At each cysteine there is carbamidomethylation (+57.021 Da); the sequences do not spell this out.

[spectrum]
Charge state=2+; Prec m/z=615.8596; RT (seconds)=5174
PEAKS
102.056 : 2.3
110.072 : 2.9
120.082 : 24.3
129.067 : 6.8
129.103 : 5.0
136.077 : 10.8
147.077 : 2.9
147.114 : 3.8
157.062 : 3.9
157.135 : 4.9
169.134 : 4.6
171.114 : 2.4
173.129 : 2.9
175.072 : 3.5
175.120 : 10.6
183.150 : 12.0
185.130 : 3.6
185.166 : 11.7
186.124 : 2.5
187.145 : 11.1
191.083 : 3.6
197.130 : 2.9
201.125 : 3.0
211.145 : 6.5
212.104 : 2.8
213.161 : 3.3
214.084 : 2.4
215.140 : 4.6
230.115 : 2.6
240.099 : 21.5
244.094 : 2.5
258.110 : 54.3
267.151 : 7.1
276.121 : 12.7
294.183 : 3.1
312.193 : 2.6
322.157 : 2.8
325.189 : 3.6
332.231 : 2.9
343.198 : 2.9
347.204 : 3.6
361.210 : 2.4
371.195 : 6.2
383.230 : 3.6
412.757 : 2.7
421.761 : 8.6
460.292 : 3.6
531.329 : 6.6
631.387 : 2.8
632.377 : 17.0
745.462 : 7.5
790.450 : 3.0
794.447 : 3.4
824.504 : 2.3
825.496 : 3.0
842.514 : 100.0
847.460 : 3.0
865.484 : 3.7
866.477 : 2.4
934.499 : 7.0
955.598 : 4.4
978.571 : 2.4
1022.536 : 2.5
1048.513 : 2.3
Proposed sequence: SSTLPLTALATR, 99%
Mods: none
Chemical formula: C53H95N15O18
Calculated mass: 1229.6980 Da
Precursor mass error: +5.4 ppm
Intensity explained: 63%
Cleavages seen: 9 of 11
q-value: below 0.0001
Species: Candida albicans
Residues the ladder does not order: A10-T11
What each peak is:
- 175.120: y1
- 347.204: y3
- 460.292: y4
- 531.329: y5
- 632.377: y6
- 745.462: y7
- 842.514: y8
- 421.761: y8++
- 955.598: y9
- 175.072: b2
- 276.121: b3
- 824.504: y8-H2O
- 412.757: y8-H2O++
- 157.062: b2-H2O
- 258.110: b3-H2O
- 371.195: b4-H2O
- 147.077: a2
- 157.135: internal AL-CO
- 183.150: internal LP-CO
- 185.130: internal AL
- 187.145: internal TL-CO
- 197.130: internal TL-H2O
- 211.145: internal LP
- 215.140: internal TL
- 294.183: internal TLP-H2O
- 312.193: internal TLP
- 383.230: internal PLTA

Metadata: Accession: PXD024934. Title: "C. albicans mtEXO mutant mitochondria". The origin of the sample is Candida albicans. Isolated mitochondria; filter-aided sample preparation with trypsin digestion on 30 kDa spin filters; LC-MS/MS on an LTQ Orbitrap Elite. Conditions of this sample: material: isolated mitochondria; extract: FASP trypsin digest. The peptides come from proteins digested with trypsin. The spectra come from LTQ Orbitrap Elite, and fragmentation was by HCD.